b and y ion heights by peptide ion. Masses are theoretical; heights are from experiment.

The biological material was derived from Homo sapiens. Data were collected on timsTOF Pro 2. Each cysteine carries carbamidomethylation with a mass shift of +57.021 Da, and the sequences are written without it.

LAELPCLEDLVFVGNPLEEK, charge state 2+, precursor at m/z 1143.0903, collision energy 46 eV
(276.155,160) y2+
(314.171,999) b3+
(405.198,480) y3+
(427.255,570) b4+
(615.335,679) y5+
(729.378,340) y6+
(786.399,743) y7+
(797.423,416) b7+
(885.468,282) y8+
(926.465,256) b8+
(1032.536,224) y9+
(1041.492,256) b9+
(1131.604,416) y10+
(1154.576,429) b10+
(1244.688,448) y11+
(1253.645,333) b11+
(1359.715,371) y12+
(1400.713,314) b12+
(1556.803,250) b14+

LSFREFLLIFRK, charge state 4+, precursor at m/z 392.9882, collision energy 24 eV
(450.282,788) y3+
(563.366,999) y4+
(676.450,500) y5+
(780.404,655) b6+
(893.488,400) b7+
(1006.572,366) b8+

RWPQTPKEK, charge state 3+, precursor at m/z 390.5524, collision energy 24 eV
(251.155,335) y4++
(335.177,320) b5++
(343.188,999) b2+
(365.708,390) y6++
(404.250,262) y3+
(414.235,102) y7++
(440.240,213) b3+
(501.303,507) y4+
(512.272,294) b8++
(568.299,655) b4+
(602.351,160) y5+
(669.347,259) b5+
(730.409,184) y6+
(766.399,64) b6+
(827.462,268) y7+

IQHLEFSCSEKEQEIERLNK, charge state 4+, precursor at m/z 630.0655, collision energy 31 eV
(242.150,936) b2+
(379.209,872) b3+
(492.293,999) b4+
(508.237,808) b8++
(621.336,554) b5+
(643.857,382) y10++
(659.383,853) y5+
(751.894,694) y12++
(768.404,827) b6+
(772.468,865) y6+
(831.909,223) y13++
(873.394,573) b14++
(875.425,172) y14++
(901.510,286) y7+
(948.960,955) y15++
(1013.481,484) y16++
(1029.569,344) y8+
(1070.023,827) y17++

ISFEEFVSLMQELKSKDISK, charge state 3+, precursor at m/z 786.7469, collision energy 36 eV
(459.785,488) y8++
(477.234,460) b4+
(588.335,488) y10++
(590.351,350) y5+
(606.277,525) b5+
(653.855,428) y11++
(677.383,331) y6+
(753.345,276) b6+
(753.913,907) y13++
(803.448,529) y14++
(805.478,488) y7+
(852.414,295) b7+
(876.982,539) y15++
(939.446,309) b8+
(941.503,460) y16++
(1006.024,479) y17++
(1006.506,539) b17++
(1052.530,525) b9+
(1063.048,442) b18++
(1079.559,999) y18++
(1123.075,497) y19++
(1175.663,276) y10+

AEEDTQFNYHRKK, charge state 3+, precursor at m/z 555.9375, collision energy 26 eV
(330.130,315) b3+
(423.241,621) y6++
(431.309,369) y3+
(496.775,752) y7++
(546.204,291) b5+
(560.804,407) y8++
(611.328,669) y9++
(668.841,539) y10++
(731.431,306) y5+
(733.363,999) y11++
(797.884,480) y12++
(845.474,373) y6+
(992.542,107) y7+

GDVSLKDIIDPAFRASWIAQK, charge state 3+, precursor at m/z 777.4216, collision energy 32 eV
(346.208,83) y3+
(459.293,340) y4+
(472.240,386) b5+
(528.782,444) b10++
(637.854,506) y11++
(686.361,501) b13++
(695.367,386) y12++
(715.362,394) b7+
(751.909,469) y13++
(799.930,435) b15++
(828.446,224) b8+
(865.965,999) y15++
(930.012,332) y16++
(936.486,299) b17++
(986.554,361) y17++
(993.028,299) b18++
(1056.557,559) b10+
(1092.576,307) b20++
(1106.611,41) y9+